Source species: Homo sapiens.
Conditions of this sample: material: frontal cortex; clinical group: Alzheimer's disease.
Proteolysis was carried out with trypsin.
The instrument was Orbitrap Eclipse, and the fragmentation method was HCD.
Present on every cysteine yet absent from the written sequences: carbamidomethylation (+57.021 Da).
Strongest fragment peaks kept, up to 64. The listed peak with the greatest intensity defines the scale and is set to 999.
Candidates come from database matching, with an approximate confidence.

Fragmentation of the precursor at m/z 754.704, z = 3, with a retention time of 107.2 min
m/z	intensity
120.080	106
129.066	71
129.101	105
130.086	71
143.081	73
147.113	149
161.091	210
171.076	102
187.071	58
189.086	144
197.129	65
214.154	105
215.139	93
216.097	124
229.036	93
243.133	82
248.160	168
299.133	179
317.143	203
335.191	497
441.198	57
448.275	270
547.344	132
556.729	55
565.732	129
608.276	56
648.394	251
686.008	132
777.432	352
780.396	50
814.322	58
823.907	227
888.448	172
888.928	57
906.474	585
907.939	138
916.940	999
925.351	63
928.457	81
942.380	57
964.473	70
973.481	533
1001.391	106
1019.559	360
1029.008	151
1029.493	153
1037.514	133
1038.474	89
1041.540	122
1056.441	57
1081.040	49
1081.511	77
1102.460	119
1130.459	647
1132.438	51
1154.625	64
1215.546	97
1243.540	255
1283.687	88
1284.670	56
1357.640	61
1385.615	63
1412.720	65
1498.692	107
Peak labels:
y16^2: 916.94
b10: 1130.46
y8: 906.47
y17^2: 973.48
y3: 335.19
y9: 1019.56
y7: 777.43
y4: 448.28
b11: 1243.54
y6: 648.39
y14^2: 823.91
a2: 161.09
b3: 317.14
b3-H2O: 299.13
y2: 248.16
y1: 147.11
b2: 189.09
y16-H2O^2: 907.94
y18^2: 1037.51
y5: 547.34
internal SQ: 216.10
a10: 1102.46
Imm-F: 120.08
y1-H2O: 129.10
b2-H2O: 171.08
a11: 1215.55
internal EI-CO: 215.14
internal EI: 243.13
y1-NH3: 130.09
y17-H2O^2: 964.47
y12: 1412.72
internal GE: 187.07
y13^2: 780.40
Candidate: TSQIGESFEEILEETVISTK with a sodium ion in place of a proton (+21.982 Da); the site is not settled - 0.90
Protein match: Alpha-internexin (INA, Q16352)
Organism: Homo sapiens